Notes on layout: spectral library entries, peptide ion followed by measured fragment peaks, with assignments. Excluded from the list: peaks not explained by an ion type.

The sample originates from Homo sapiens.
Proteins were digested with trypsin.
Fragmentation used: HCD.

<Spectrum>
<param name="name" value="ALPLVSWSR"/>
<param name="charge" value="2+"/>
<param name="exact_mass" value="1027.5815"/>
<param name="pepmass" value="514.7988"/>
<mzs>844.466 747.414 634.330 616.320 535.262 448.229 422.736 310.212 245.124 211.144 185.128 183.149 175.119 159.092 158.093 157.134</mzs>
<intensities>4331 4572 9999 496 4755 765 774 605 924 5087 787 7778 2425 991 641 3776</intensities>
<ann>"y7" "y6" "y5" "y5-18" "y4" "y3" "y7^2" "internal-PLV" "y2-17" "internal-LP" "b2" "internal-LP-28" "y1" "immonium W" "y1-17" "a2"</ann>
</Spectrum>
Confidence: secure

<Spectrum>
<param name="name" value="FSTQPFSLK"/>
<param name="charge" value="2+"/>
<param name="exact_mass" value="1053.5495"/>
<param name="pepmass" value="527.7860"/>
<mzs>907.499 820.466 719.415 702.394 701.405 591.358 573.349 494.304 445.251 347.233 332.164 318.148 314.153 260.200 245.132 235.110 230.117 217.136 217.100 212.106 207.115 147.115 130.088 129.104 120.082</mzs>
<intensities>2641 2829 555 1715 676 9999 387 556 394 1439 1012 698 530 616 521 1514 1361 518 878 1221 3318 891 540 836 8900</intensities>
<ann>"y8" "y7" "y6" "y6-17" "y6-18" "y5" "y5-18" "y4" "y8-18^2" "y3" "internal-PFS" "b3-18" "internal-PFS-18" "y2" "internal-PF" "b2" "internal-TQ" "internal-PF-28" "b2-18" "internal-TQ-18" "a2" "y1" "y1-17" "y1-18" "immonium F"</ann>
</Spectrum>
Confidence: secure